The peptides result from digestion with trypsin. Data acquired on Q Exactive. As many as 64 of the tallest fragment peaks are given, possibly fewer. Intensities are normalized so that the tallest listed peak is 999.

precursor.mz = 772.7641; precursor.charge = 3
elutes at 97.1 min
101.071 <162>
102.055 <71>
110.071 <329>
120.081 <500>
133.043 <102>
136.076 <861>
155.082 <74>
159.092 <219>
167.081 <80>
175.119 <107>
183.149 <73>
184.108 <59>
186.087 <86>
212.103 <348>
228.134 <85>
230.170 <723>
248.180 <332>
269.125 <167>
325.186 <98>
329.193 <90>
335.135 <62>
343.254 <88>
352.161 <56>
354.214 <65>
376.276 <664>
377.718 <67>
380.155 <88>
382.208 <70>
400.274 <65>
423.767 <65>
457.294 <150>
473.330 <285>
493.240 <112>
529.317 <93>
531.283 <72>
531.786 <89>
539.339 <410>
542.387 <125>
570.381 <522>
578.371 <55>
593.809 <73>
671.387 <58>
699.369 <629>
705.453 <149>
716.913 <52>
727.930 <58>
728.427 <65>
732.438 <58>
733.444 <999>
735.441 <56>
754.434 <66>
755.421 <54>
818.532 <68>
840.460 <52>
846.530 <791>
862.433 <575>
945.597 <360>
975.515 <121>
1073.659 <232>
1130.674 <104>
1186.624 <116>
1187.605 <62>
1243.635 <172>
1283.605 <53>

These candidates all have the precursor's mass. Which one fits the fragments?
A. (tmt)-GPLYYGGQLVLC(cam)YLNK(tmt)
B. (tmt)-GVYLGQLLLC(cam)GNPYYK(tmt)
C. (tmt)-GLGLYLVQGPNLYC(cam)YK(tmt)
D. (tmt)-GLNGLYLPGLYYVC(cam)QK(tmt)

Selected: C, (tmt)-GLGLYLVQGPNLYC(cam)YK(tmt). b and y ions with a match: 1 for A, 4 for B, 15 for C and 2 for D.

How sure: high
Matched peaks: 376.276 y1, 539.339 y2, 699.369 y3, 862.433 y4, 975.515 y5, 593.809 y7^2, 1243.635 y8, 400.274 b2, 457.294 b3, 570.381 b4, 733.444 b5, 846.530 b6, 945.597 b7, 1073.659 b8, 1130.674 b9, 542.387 a4, 705.453 a5, 818.532 a6, 155.082 int GP, 184.108 int PN-CO, 186.087 int QG, 212.103 int PN, 228.134 int VQ, 269.125 int GPN, 325.186 int PNL, 382.208 int VQGP, 101.071 Imm-Q, 133.043 Imm-C(cam), 136.076 Imm-Y, 230.170 intact tag